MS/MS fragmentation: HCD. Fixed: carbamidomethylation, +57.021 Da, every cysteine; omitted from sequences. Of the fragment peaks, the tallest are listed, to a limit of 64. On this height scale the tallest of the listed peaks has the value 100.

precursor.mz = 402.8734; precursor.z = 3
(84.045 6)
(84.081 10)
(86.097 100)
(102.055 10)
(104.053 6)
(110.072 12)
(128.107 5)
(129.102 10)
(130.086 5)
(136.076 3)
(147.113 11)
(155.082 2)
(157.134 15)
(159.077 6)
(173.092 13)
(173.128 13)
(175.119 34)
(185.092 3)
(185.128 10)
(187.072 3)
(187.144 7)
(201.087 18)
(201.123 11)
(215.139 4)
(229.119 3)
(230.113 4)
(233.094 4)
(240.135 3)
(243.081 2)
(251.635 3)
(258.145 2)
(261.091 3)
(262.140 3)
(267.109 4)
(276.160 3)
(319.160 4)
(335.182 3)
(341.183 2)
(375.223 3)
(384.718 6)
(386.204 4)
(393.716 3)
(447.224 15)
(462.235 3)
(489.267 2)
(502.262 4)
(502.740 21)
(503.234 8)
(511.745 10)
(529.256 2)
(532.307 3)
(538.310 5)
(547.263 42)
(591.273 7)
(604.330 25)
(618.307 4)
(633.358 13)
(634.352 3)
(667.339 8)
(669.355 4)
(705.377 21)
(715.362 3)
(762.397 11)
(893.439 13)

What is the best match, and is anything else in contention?
IAEMETQKEK (firm, 99%)

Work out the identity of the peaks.
147.113	y1
532.307	y4
633.358	y5
762.397	y6
893.439	y7
447.224	y7^2
511.745	y8^2
547.263	y9^2
185.128	b2
129.102	y1-H2O
130.086	y1-NH3
258.145	y2-H2O
502.740	y8-H2O^2
503.234	y8-NH3^2
157.134	a2
173.092	int AE-CO
201.087	int AE
230.113	int TQ
233.094	int EM-CO
243.081	int EM-H2O
261.091	int EM
386.204	int QKE
84.045	imm. E-H2O
84.081	imm. K-NH3
86.097	imm. L/I
102.055	imm. E
104.053	imm. M